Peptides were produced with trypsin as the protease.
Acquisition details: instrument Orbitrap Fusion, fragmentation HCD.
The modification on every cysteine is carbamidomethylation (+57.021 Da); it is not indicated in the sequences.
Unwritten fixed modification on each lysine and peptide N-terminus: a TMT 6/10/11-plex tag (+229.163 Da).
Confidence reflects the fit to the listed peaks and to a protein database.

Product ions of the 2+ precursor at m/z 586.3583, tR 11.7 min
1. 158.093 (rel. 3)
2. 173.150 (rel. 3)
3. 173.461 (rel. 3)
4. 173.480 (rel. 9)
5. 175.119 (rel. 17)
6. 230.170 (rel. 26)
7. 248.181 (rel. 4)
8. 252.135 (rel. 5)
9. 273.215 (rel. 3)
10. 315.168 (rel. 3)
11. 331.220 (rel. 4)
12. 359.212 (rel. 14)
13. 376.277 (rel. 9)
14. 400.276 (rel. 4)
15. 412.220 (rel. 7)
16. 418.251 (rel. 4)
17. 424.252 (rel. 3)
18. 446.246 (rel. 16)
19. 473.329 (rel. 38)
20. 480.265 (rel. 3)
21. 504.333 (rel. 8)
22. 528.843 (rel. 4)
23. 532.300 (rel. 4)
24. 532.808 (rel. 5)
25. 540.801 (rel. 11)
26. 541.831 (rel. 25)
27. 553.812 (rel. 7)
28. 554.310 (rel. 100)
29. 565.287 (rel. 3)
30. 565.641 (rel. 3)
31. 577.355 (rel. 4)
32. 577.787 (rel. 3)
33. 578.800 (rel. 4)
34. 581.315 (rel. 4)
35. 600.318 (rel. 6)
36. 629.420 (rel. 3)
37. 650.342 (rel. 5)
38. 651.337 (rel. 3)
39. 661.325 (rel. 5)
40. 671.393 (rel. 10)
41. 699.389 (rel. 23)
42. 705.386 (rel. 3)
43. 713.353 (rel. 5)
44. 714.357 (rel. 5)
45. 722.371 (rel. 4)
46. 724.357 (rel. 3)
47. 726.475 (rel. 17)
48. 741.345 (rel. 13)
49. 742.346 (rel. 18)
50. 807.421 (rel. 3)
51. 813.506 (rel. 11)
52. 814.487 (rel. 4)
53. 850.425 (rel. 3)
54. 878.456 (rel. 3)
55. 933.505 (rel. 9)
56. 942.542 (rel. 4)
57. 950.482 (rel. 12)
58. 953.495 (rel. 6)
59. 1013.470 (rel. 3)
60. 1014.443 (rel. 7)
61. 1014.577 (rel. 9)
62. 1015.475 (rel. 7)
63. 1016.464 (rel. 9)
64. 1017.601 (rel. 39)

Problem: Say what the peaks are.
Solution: y1 (376.28) | y2 (473.33) | y4 (629.42) | y5 (726.48) | y6 (813.51) | b1 (359.21) | b2 (446.25) | b4 (600.32) | b5 (699.39) | a1 (331.22) | a2 (418.25) | a5 (671.39) | prec-H2O++ (577.36) | intact tag (230.17)

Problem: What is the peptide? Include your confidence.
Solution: ESPGVPK
Reliability: 99%

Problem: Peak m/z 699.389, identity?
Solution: The m/z 699.389 peak is b5, meaning the first 5 residues (ESPGV), charge 1+.